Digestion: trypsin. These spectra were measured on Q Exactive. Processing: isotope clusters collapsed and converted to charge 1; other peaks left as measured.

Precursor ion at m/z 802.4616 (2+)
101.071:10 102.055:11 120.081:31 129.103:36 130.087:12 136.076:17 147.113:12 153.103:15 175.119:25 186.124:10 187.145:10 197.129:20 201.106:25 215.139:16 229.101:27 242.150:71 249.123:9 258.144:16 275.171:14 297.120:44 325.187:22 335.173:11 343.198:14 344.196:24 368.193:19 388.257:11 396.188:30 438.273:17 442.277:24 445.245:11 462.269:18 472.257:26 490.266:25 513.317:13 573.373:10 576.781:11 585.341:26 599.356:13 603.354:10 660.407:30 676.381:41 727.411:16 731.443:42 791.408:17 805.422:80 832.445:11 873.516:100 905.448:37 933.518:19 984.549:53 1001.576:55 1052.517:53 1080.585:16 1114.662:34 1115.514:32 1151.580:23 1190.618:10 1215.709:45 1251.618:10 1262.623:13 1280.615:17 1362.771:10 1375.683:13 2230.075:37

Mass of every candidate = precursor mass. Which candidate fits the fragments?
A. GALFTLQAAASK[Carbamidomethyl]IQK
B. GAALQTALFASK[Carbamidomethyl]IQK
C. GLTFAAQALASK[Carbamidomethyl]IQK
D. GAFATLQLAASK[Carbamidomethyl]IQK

Best fit: A
How many b and y ions match? 14 for A, 6 for B, 8 for C and 6 for D.

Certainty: fairly confident
Peak assignments:
y8 873.516
b3 242.150
y9 1001.576
y9-NH3 984.549
y11 1215.709
y6 731.443
y1-H2O 129.103
y10 1114.662
imm F 120.081
y5 660.407
b6-H2O 585.341
b5-H2O 472.257
b5 490.266
int(ASK[Carbamidomethyl]) 344.196
int(TLQ-H2O) 325.187
int(TL-H2O) 197.129
a5 462.269
int(TL) 215.139
y2-NH3 258.144
y2 275.171
int(TLQ) 343.198
y11-H2O++ 599.356
y1 147.113
y1-NH3 130.087
y3 388.257
y4 573.373
b6 603.354
y12 1362.771
a2 101.071
int(TL-CO) 187.145
int(FT) 249.123